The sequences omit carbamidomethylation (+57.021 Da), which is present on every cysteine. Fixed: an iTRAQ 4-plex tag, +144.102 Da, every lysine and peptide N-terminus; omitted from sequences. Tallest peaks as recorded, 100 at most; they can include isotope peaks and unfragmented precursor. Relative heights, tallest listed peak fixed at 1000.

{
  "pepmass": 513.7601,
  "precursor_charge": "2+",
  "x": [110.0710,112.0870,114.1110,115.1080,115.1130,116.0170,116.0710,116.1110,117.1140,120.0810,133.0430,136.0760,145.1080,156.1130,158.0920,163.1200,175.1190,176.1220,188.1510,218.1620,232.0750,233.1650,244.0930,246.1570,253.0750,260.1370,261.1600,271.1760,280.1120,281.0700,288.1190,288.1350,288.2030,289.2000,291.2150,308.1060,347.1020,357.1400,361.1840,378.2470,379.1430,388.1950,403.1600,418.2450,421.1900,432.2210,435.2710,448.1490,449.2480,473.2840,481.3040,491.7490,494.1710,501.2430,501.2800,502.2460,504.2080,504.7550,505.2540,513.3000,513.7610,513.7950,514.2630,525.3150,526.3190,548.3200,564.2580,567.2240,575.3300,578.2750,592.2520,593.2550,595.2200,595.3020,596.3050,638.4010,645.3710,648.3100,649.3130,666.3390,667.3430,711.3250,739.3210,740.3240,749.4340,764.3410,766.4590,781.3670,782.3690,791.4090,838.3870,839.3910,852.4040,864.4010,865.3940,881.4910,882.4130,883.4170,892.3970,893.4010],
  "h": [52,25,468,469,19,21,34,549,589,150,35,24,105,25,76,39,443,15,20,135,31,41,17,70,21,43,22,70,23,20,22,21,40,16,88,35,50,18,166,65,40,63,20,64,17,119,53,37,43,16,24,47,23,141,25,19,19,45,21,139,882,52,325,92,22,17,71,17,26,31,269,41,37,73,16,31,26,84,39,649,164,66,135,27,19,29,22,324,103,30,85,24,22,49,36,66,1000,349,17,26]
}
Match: TDACFIR 0.99
Molecular formula: C41[13C]3H71N12[15N]O13S
Theoretical neutral mass: 1025.5086 Da
Precursor error: -2.9 ppm
Matched intensity: 69%
Bond coverage: 6 of 6
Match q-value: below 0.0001
Protein: 26S proteasome regulatory subunit 7 (Psmc2, P46471)
Residues: 233-239
Species: Mus musculus
Observed mass: 1025.506 Da
Order not fixed by the main ion series: none
Fragment matches:
R-NH3 immonium: 112.09
reporter: 114.11
reporter: 115.11
reporter: 115.11
reporter: 116.11
reporter: 117.11
F immonium: 120.08
C(cam) immonium: 133.04
tag ion: 145.11
y1-NH3: 158.09
y1: 175.12
y1 iso1: 176.12
a1: 218.16
int(AC): 232.08
int(FI-CO): 233.17
b1: 246.16
int(FI): 261.16
y2-NH3: 271.18
int(CF-CO): 280.11
y2: 288.20
int(CF): 308.11
int(DAC): 347.10
b2: 361.18
int(ACF): 379.14
y3-NH3: 418.25
int(CFI): 421.19
b3: 432.22
y3: 435.27
int(DACF): 494.17
precursor-H2O^2: 504.76
precursor-H2O^2 iso1: 505.25
precursor^2: 513.76
precursor^2 iso1: 514.26
a4: 564.26
y4-NH3: 578.28
b4: 592.25
b4 iso1: 593.26
y4: 595.30
y4 iso1: 596.31
y5: 666.34
y5 iso1: 667.34
a5: 711.33
b5: 739.32
b5 iso1: 740.32
y6-NH3: 764.34
y6: 781.37
y6 iso1: 782.37
b6: 852.40

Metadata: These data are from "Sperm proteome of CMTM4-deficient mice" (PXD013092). Source organism: Mus musculus. Experimental condition: material: sperm; itraq mix: Cmtm4 knockout and wild type. The proteins underwent trypsin digestion. Data acquired on Q Exactive.